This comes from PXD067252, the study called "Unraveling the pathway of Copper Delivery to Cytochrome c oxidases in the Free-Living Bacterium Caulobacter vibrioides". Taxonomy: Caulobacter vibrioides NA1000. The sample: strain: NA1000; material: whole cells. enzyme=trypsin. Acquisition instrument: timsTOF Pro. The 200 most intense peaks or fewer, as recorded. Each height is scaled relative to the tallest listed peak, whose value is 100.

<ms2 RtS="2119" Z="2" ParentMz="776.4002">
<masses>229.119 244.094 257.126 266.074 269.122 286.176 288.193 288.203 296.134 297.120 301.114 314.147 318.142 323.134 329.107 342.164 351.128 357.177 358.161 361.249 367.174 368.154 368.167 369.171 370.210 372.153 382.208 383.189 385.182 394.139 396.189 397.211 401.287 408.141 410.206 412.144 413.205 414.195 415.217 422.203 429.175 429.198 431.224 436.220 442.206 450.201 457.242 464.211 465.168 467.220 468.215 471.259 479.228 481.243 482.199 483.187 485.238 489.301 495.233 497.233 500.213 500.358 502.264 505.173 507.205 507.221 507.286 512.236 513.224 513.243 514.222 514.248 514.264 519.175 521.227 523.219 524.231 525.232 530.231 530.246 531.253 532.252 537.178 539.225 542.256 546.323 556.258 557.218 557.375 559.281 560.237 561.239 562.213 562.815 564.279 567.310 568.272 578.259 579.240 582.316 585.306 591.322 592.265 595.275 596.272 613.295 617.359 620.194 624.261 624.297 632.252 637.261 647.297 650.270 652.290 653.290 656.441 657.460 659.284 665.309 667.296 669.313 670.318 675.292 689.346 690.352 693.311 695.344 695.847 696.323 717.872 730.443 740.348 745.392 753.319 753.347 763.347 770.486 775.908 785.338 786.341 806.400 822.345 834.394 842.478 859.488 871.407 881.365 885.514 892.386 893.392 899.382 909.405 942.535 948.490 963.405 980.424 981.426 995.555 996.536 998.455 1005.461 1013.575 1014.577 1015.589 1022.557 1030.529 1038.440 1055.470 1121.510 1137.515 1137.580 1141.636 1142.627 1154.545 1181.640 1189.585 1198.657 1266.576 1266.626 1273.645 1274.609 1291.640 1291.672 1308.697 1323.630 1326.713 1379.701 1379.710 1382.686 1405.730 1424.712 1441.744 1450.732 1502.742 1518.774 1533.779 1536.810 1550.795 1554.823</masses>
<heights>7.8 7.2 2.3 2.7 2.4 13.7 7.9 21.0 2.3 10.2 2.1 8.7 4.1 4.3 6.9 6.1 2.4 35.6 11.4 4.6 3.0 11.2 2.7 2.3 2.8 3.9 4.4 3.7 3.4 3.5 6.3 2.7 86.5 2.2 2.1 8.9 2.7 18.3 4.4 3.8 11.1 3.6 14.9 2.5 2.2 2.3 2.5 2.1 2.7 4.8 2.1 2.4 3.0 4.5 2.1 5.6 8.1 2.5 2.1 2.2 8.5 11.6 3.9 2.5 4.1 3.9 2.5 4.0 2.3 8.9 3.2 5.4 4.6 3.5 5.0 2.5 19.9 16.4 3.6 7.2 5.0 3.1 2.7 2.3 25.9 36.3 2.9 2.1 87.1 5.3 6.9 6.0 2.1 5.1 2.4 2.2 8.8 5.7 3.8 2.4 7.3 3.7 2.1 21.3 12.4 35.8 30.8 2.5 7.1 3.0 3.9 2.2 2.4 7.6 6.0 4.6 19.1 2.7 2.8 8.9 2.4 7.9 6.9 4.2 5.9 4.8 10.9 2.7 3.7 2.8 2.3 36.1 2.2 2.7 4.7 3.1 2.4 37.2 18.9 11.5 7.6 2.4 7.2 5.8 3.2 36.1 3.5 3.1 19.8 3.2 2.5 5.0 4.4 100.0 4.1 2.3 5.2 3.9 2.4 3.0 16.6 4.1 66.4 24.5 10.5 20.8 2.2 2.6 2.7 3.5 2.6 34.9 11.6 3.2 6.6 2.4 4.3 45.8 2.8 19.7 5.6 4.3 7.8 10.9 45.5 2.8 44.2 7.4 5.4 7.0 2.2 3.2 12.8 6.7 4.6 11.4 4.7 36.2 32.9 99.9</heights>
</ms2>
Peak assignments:
  361.25 y3 +TIK
  489.30 y4 +Q
  546.32 y5 +G
  617.36 y6 +A
  730.44 y7 +L
  859.49 y8 +E
  1022.56 y9 +Y
  1137.58 y10 +D
  1266.63 y11 +E
  1379.70 y12 +L
  1450.73 y13 +A
  286.18 b3 +TAL
  415.22 b4 +E
  530.25 b5 +D
  693.31 b6 +Y
  822.35 b7 +E
  842.48 y8-17
  397.21 b4-18
  512.24 b5-18
  675.29 b6-18
  1274.61 b12-18
  531.25 b5+i
  532.25 b5+2i
Top hit: TALEDYELAGQTIK
Confidence: almost certain
Mods: none
Formula: C68H110N16O25
Monoisotopic mass: 1550.7828 Da
Intensity explained: 15%
Backbone bonds with an ion: 11 of 13
Species: Caulobacter vibrioides
Stretches of unproven order: T12-K14